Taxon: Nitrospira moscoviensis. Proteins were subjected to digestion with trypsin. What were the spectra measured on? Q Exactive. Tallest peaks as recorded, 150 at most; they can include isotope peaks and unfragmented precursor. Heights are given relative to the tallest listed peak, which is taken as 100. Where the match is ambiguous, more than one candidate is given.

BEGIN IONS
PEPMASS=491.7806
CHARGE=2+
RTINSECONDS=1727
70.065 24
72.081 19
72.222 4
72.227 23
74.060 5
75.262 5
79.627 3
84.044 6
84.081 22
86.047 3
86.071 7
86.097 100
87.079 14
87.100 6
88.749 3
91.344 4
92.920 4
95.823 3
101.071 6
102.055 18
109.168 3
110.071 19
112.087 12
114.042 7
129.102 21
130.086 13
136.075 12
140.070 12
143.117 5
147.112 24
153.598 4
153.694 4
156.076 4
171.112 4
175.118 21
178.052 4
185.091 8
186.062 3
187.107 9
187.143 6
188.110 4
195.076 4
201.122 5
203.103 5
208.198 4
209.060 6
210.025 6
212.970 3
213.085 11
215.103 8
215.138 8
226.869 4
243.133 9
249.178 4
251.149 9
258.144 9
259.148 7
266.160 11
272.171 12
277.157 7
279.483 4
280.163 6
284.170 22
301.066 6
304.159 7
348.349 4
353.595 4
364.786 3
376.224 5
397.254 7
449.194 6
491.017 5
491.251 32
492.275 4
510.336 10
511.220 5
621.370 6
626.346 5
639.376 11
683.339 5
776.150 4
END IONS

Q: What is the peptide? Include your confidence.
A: ETLEILHK, 0.99

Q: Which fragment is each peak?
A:
T immonium	74.060
E-H2O immonium	84.044
K-NH3 immonium	84.081
L/I immonium	86.097
L/I immonium 13C	87.100
a1+	102.055
H immonium	110.071
y1-H2O+	129.102
y1-NH3+	130.086
y1+	147.112
a2+	203.103
b2-H2O+	213.085
y2-H2O+	266.160
y2+	284.170
y3+	397.254
y4+	510.336
y5-H2O+	621.370
y5+	639.376

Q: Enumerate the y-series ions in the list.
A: y1, y2, y3, y4 and y5.